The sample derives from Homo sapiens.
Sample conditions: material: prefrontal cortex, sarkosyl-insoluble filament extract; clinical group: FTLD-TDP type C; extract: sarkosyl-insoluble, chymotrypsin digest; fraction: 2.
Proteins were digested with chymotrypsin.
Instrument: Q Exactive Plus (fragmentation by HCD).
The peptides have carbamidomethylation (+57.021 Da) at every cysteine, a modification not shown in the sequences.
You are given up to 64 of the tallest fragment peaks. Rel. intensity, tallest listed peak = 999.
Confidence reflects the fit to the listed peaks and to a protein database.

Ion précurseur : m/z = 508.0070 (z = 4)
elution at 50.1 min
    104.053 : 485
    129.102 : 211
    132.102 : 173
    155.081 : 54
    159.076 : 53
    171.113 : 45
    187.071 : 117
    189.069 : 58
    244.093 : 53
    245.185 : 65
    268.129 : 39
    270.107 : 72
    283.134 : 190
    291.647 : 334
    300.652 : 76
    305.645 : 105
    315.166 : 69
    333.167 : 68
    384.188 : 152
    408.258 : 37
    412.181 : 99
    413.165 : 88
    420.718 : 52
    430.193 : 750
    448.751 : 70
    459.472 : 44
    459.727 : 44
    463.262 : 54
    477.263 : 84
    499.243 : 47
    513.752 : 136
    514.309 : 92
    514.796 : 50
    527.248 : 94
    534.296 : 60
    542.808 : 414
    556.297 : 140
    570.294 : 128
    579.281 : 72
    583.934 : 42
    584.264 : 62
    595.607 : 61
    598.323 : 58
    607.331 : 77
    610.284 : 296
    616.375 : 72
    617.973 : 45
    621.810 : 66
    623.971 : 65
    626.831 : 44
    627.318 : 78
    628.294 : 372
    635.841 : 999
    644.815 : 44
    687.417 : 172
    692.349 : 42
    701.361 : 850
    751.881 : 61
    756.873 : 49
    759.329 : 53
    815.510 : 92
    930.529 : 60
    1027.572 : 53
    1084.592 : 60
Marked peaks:
| m/z | ion |
|---|---|
| 104.053 | M immonium |
| 132.102 | y1 |
| 155.081 | internal-GP |
| 159.076 | internal-AD-28 |
| 187.071 | internal-AD |
| 189.069 | internal-MG |
| 244.093 | internal-GEG |
| 245.185 | y2 |
| 270.107 | internal-GPD |
| 305.645 | b6-18(2+) |
| 315.166 | b3 |
| 408.258 | y7(2+) |
| 412.181 | b4-18 |
| 413.165 | b4-17 |
| 430.193 | b4 |
| 527.248 | b5 |
| 534.296 | y10-17(2+) |
| 542.808 | y10(2+) |
| 595.607 | b17(3+) |
| 598.323 | y11-18(2+) |
| 607.331 | y11(2+) |
| 610.284 | b6-18 |
| 616.375 | y5 |
| 626.831 | y12-18(2+) |
| 627.318 | y12-17(2+) |
| 628.294 | b6 |
| 635.841 | y12(2+) |
| 687.417 | y6 |
| 692.349 | y13-18(2+) |
| 701.361 | y13(2+) |
| 751.881 | y14(2+) |
| 759.329 | b7 |
| 815.510 | y7 |
| 930.529 | y8 |
Peptide: KADDPTMGEGPDKARSQLL, 0.99
Modified residues: none
Molecular formula: C84H141N25O31S
Monoisotopic mass: 2027.9946 Da
Mass error: +2.1 ppm
Cleavages seen: 13 of 18
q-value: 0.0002
Protein: Syntaxin-binding protein 1 (STXBP1, P61764)
Position in protein: 213-231
Species: Homo sapiens